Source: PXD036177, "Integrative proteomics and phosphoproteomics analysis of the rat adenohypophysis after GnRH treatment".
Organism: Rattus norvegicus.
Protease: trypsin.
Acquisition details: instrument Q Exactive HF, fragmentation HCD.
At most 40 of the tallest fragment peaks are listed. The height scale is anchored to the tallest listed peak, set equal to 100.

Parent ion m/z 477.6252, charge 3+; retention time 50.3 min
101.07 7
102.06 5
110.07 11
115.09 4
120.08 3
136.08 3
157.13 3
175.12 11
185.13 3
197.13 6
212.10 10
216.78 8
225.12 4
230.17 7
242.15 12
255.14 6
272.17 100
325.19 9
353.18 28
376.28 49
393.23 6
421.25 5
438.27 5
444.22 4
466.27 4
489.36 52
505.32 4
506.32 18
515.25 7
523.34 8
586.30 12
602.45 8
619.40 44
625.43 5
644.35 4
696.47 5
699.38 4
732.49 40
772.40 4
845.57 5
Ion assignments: 175.12 y1 +R; 272.17 y2 +P; 444.22 y4 +GD; 586.30 y6 +AA; 699.38 y7 +L; 393.23 b1 +(+229.16)-Y; 506.32 b2 +L; 619.40 b3 +L; 732.49 b4 +L; 845.57 b5 +L; 255.14 y2-NH3; 157.13 int. LA-CO; 185.13 int. LA; 136.08 imm. Y; 230.17 tag ion
Candidates, best first:
* (+229.16)-YLLLLAAGDPR (confident, 99%)
Molecular formula: C64[13C]4H112N15[15N]O17 | Monoisotopic mass: 1429.8496 Da | Precursor mass error: +2.9 ppm | Matched intensity: 50% | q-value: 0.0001